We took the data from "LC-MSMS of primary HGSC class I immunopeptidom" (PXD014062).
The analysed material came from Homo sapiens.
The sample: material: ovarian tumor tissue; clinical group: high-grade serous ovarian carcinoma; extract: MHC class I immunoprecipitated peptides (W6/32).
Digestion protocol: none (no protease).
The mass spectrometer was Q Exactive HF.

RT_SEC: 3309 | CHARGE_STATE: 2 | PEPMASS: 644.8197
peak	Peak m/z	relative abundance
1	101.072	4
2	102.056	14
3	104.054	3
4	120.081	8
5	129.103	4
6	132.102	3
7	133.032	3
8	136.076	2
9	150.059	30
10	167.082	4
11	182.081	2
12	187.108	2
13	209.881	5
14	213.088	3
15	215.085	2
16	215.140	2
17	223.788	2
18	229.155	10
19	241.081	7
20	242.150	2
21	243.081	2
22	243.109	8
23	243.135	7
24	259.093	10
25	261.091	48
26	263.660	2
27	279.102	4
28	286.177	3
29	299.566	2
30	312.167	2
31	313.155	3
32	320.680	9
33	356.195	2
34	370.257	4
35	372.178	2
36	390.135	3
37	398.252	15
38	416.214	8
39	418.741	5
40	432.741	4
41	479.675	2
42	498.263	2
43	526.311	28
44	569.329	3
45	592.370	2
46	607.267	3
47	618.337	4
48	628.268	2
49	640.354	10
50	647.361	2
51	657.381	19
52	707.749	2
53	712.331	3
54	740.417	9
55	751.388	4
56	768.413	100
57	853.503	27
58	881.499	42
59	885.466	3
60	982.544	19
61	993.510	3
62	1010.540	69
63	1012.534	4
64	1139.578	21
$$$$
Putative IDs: {"RQIQNQLEEM": 0.99}
Chemical formula: C52H89N17O19S; Calculated monoisotopic mass: 1287.6241 Da; Precursor mass error: +0.6 ppm; Source protein: BAR/IMD domain-containing adapter protein 2 (BAIAP2, Q9UQB8); Location: 84-93; Measured neutral mass: 1287.625 Da; Order not fixed by the main ion series: R1-I3
Peaks accounted for: 101.072 is Q immonium, 102.056 is E immonium, 104.054 is M immonium, 150.059 is y1, 215.140 is internal-LE-CO, 241.081 is internal-EE-H2O, 242.150 is internal-QI, 243.109 is internal-QN, 243.135 is internal-LE, 259.093 is internal-EE, 261.091 is y2-H2O, 279.102 is y2, 312.167 is b5-NH3++, 320.680 is b5++, 356.195 is internal-IQN, 370.257 is a3, 372.178 is internal-LEE, 390.135 is y3-H2O, 398.252 is b3, 432.741 is b7-NH3++, 526.311 is b4, 640.354 is b5, 740.417 is a6, 751.388 is b6-NH3, 768.413 is b6, 853.503 is a7, 881.499 is b7, 982.544 is a8, 993.510 is b8-NH3, 1010.540 is b8, 1139.578 is b9